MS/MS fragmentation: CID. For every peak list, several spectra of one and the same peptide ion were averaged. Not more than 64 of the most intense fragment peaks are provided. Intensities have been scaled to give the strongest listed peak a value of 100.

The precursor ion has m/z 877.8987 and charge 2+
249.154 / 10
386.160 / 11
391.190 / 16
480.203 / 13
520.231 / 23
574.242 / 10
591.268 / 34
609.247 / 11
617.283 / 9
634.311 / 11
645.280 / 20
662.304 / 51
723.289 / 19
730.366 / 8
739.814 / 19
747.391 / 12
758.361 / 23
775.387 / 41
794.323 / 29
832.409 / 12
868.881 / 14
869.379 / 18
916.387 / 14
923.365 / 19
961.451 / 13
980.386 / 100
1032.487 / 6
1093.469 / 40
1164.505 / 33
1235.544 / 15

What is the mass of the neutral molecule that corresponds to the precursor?
M = (m/z − 1.00728) × 2 = 1753.783 Da.

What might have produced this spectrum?
YLNEAALGEANEDAM[+15.9949]K
Confidence in the match: high

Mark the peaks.
a2	249.15
internal-NEAA	386.16
b3	391.19
y4	480.20
b4	520.23
b5-NH3	574.24
b5	591.27
y5	609.25
a6	634.31
b6-NH3	645.28
b6	662.30
y6	723.29
y14^2	739.81
a7	747.39
b7-NH3	758.36
b7	775.39
y7	794.32
b8	832.41
prec-H2O^2	868.88
prec-NH3^2	869.38
y9-CH4SO	916.39
y8	923.37
b9	961.45
y9	980.39
b10	1032.49
y10	1093.47
y11	1164.51
y12	1235.54